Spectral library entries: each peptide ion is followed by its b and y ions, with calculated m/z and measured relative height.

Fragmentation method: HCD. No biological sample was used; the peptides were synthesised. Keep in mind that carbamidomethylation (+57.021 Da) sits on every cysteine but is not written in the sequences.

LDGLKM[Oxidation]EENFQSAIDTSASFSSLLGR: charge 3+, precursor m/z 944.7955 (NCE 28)
175.119: 19 (y1)
232.140: 22 (y2)
286.140: 12 (b3)
345.224: 15 (y3)
523.745: 11 (b9(2+))
545.341: 13 (y5)
597.279: 14 (b10(2+))
632.373: 31 (y6)
661.308: 8 (b11(2+))
704.824: 15 (b12(2+))
740.343: 8 (b13(2+))
779.441: 30 (y7)
803.397: 14 (b7)
854.398: 10 (b15(2+))
866.473: 59 (y8)
932.439: 12 (b8)
937.510: 56 (y9)
1024.542: 52 (y10)
1046.482: 31 (b9)
1125.590: 42 (y11)
1240.617: 100 (y12)
1321.609: 14 (b11)
1353.701: 38 (y13)
1479.678: 10 (b13)
1511.770: 18 (y15)

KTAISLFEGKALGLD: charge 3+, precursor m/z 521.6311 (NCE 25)
134.045: 71 (y1)
230.150: 2 (b2)
247.129: 11 (y2)
301.187: 2 (b3)
304.150: 8 (y3)
307.697: 2 (b6(2+))
381.231: 8 (b7(2+))
401.719: 6 (y8(2+))
414.271: 18 (b4)
417.234: 3 (y4)
445.753: 5 (b8(2+))
475.253: 30 (y9(2+))
488.271: 2 (y5)
501.303: 20 (b5)
531.795: 1 (y10(2+))
538.311: 4 (b10(2+))
573.830: 5 (b11(2+))
614.387: 100 (b6)
616.366: 10 (y6)
630.372: 22 (b12(2+))
658.882: 57 (b13(2+))
673.388: 62 (y7)
715.424: 54 (b14(2+))
761.456: 31 (b7)
802.430: 42 (y8)
890.498: 6 (b8)
947.520: 2 (b9)
949.499: 10 (y9)

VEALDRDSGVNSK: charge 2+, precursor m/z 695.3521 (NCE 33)
147.113: 74 (y1)
229.118: 79 (b2)
234.145: 100 (y2)
300.155: 42 (b3)
348.188: 64 (y3)
413.239: 2 (b4)
431.723: 21 (y8(2+))
447.256: 7 (y4)
472.228: 2 (b9(2+))
489.236: 2 (y9(2+))
504.278: 10 (y5)
521.762: 1 (b10(2+))
528.266: 6 (b5)
545.778: 7 (y10(2+))
578.783: 5 (b11(2+))
581.297: 78 (y11(2+))
591.310: 33 (y6)
622.299: 5 (b12(2+))
645.818: 44 (y12(2+))
684.367: 8 (b6)
706.337: 5 (y7)
799.394: 37 (b7)
862.438: 21 (y8)
886.427: 8 (b8)
943.448: 35 (b9)
977.465: 16 (y9)
1042.516: 78 (b10)
1090.549: 10 (y10)
1156.559: 58 (b11)
1161.586: 29 (y11)
1243.591: 23 (b12)
1290.628: 9 (y12)

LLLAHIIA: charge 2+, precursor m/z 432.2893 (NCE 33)
203.139: 20 (y2)
227.175: 100 (b2)
274.681: 5 (b5(2+))
316.223: 6 (y3)
319.205: 6 (y6(2+))
340.259: 7 (b3)
411.297: 5 (b4)
453.282: 74 (y4)
524.319: 38 (y5)
548.355: 84 (b5)
637.403: 89 (y6)
661.440: 13 (b6)
750.487: 35 (y7)